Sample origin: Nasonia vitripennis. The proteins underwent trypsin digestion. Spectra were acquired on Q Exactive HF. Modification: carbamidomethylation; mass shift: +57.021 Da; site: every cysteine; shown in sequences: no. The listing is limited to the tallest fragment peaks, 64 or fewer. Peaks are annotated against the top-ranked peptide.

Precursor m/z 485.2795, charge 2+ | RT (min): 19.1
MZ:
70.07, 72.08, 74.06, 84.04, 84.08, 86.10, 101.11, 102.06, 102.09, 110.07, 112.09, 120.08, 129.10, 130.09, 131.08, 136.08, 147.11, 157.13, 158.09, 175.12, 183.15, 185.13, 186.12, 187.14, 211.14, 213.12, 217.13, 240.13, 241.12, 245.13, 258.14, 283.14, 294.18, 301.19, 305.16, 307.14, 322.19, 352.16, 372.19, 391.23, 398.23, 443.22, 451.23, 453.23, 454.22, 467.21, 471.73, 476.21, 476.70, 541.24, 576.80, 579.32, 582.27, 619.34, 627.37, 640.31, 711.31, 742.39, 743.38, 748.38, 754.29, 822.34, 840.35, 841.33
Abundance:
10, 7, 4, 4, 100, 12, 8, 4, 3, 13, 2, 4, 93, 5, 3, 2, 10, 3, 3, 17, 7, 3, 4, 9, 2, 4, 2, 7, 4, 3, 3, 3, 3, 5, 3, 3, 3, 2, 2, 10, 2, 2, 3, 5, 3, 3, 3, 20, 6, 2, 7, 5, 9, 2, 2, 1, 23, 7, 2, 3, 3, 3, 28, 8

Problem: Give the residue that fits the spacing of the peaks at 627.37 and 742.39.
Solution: Peak-to-peak difference 115.02; matches aspartate (D), residue mass 115.03.

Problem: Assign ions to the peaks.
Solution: 147.11 (y1 +K) | 294.18 (y2 +F) | 391.23 (y3 +P) | 627.37 (y5 +VH) | 742.39 (y6 +D) | 579.32 (b5) | 129.10 (y1-H2O) | 130.09 (y1-NH3) | 211.14 (b2-NH3) | 213.12 (b4-NH3++) | 101.11 (a1) | 70.07 (imm. P) | 72.08 (imm. V) | 84.08 (imm. K-NH3) | 110.07 (imm. H) | 120.08 (imm. F)

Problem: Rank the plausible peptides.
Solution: KVDVHPFK [0.99]

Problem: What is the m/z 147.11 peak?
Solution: The ion y1 gives the peak at m/z 147.11; it corresponds to the last residue (K), charge 1+.

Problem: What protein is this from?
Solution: Tripeptidyl-peptidase 2 (100122357, A0A7M7IQV3), residues 994 to 1001.

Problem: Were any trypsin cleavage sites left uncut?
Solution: Yes: after K1 (1 in all).